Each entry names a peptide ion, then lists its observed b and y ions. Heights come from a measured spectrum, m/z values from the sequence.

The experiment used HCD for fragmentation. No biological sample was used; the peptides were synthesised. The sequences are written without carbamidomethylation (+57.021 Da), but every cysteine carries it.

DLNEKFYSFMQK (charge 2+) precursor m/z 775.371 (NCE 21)
147.113   19.0 "y1"
229.118   13.0 "b2"
275.171   21.0 "y2"
343.161   15.0 "b3"
406.212   15.0 "y3"
472.204   35.0 "b4"
539.773   5.0 "y8++"
553.280   11.0 "y4"
572.769   2.0 "b9++"
600.299   11.0 "b5"
604.294   3.0 "y9++"
638.289   3.0 "b10++"
640.312   30.0 "y5"
661.316   68.0 "y10++"
702.319   5.0 "b11++"
717.858   100.0 "y11++"
747.367   26.0 "b6"
803.376   38.0 "y6"
910.430   20.0 "b7"
950.444   68.0 "y7"
997.463   8.0 "b8"
1078.539   28.0 "y8"
1144.531   16.0 "b9"
1207.582   11.0 "y9"
1275.571   19.0 "b10"
1321.625   8.0 "y10"
1403.630   12.0 "b11"

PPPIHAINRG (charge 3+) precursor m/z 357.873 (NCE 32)
195.113   18.0 "b2"
232.140   5.0 "y2"
271.658   8.0 "b5++"
334.185   86.0 "y6++"
346.183   17.0 "y3"
390.727   8.0 "y7++"
405.250   20.0 "b4"
439.254   28.0 "y8++"
459.267   48.0 "y4"
487.780   35.0 "y9++"
530.305   100.0 "y5"
667.363   73.0 "y6"
780.448   24.0 "y7"
877.500   41.0 "y8"

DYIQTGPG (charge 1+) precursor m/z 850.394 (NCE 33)
173.092   64.0 "y2"
230.114   55.0 "y3"
279.098   100.0 "b2"
331.161   15.0 "y4"
392.182   36.0 "b3"
459.220   14.0 "y5"
520.240   5.0 "b4"
621.288   9.0 "b5"

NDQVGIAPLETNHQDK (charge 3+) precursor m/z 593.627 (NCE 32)
147.113   5.0 "y1"
230.077   23.0 "b2"
262.140   5.0 "y2"
358.136   47.0 "b3"
390.198   5.0 "y3"
436.199   2.0 "y7++"
457.204   6.0 "b4"
492.741   4.0 "y8++"
527.257   7.0 "y4"
541.267   100.0 "y9++"
576.786   54.0 "y10++"
627.310   2.0 "b6"
633.328   3.0 "y11++"
641.300   7.0 "y5"
661.839   17.0 "y12++"
711.373   6.0 "y13++"
742.348   17.0 "y6"
775.402   2.0 "y14++"
871.390   22.0 "y7"
984.474   15.0 "y8"
1081.527   60.0 "y9"
1152.564   14.0 "y10"
1265.648   2.0 "y11"
1322.670   2.0 "y12"

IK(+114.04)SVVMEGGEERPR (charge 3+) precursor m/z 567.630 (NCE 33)
175.119   2.0 "y1"
272.172   4.0 "y2"
279.161   3.0 "y4++"
356.229   4.0 "b2"
400.704   7.0 "y7++"
428.273   3.0 "y3"
443.261   2.0 "b3"
465.225   3.0 "y8++"
530.746   9.0 "y9++"
557.315   2.0 "y4"
580.280   27.0 "y10++"
629.814   14.0 "y11++"
673.330   100.0 "y12++"
794.399   39.0 "y13++"
800.401   3.0 "y7"
929.444   3.0 "y8"
1060.484   3.0 "y9"

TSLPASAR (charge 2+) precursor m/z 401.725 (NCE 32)
175.119   30.0 "y1"
189.087   13.0 "b2"
246.156   2.0 "y2"
251.143   21.0 "y5++"
333.188   8.0 "y3"
404.225   16.0 "y4"
501.278   100.0 "y5"
614.362   10.0 "y6"
701.394   5.0 "y7"

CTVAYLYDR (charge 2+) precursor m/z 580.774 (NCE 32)
175.119   26.0 "y1"
262.086   33.0 "b2"
290.146   4.0 "y2"
361.154   16.0 "b3"
432.191   6.0 "b4"
453.209   19.0 "y3"
566.293   28.0 "y4"
729.357   56.0 "y5"
800.394   100.0 "y6"
899.462   74.0 "y7"
1000.510   13.0 "y8"